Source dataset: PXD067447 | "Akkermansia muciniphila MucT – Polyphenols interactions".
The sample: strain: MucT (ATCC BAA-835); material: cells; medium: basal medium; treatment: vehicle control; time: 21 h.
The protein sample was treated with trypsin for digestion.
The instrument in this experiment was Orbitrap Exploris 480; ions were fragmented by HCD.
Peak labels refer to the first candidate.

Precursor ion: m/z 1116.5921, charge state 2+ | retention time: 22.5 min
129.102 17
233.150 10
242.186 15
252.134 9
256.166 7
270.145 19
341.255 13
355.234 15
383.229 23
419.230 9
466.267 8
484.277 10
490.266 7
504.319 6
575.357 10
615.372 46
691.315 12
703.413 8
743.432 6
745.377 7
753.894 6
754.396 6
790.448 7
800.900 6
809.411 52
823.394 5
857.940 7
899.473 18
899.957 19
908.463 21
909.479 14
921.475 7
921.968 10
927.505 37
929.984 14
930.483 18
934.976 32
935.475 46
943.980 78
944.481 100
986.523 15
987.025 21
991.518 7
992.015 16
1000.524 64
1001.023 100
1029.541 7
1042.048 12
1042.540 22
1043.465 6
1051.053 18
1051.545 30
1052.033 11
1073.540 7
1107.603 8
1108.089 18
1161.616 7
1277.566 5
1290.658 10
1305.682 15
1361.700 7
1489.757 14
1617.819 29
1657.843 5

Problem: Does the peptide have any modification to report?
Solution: None to report.

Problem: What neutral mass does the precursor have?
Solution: Subtract 1.00728 from the m/z and multiply the result by 2: 2231.170 Da.

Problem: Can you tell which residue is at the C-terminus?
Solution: The residue is leucine or isoleucine (L/I).

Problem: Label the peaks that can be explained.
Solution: 233.150 (y2), 615.372 (y6), 743.432 (y7), 1305.682 (y12), 1657.843 (y16), 242.186 (b2), 341.255 (b3), 504.319 (b4), 575.357 (b5), 703.413 (b7), 790.448 (b8), 927.505 (b9), 1161.616 (b11), 1290.658 (b12), 1361.700 (b13), 1489.757 (b14), 745.377 (b14^2), 1617.819 (b15), 809.411 (b15^2), 857.940 (b16^2), 908.463 (b17^2), 943.980 (b18^2), 1000.524 (b19^2), 1051.053 (b20^2), 1051.545 (y20-NH3^2), 899.957 (b17-NH3^2), 934.976 (b18-H2O^2), 935.475 (b18-NH3^2), 991.518 (b19-H2O^2), 992.015 (b19-NH3^2), 1042.048 (b20-H2O^2), 1042.540 (b20-NH3^2), 1108.089 (precursor-NH3^2), 252.134 (int. PTA-H2O), 270.145 (int. PTA), 383.229 (int. PTAI), 484.277 (int. PTAIT), 691.315 (int. PHEAQQ), 944.481 (b18^2 iso1), 1001.023 (b19^2 iso1)

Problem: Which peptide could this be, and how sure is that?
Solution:
- LKVYAGASHPHEAQQPTAITL, 0.99

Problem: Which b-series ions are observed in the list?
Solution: b2, b3, b4, b5, b7, b8, b9, b11, b12, b13, b14, b15, b16, b17, b18, b19 and b20.

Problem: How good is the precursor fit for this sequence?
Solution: The theoretical value, m/z 1116.5922, yields a relative error of -0.1 ppm.

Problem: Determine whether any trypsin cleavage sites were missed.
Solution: 1 missed, following K2.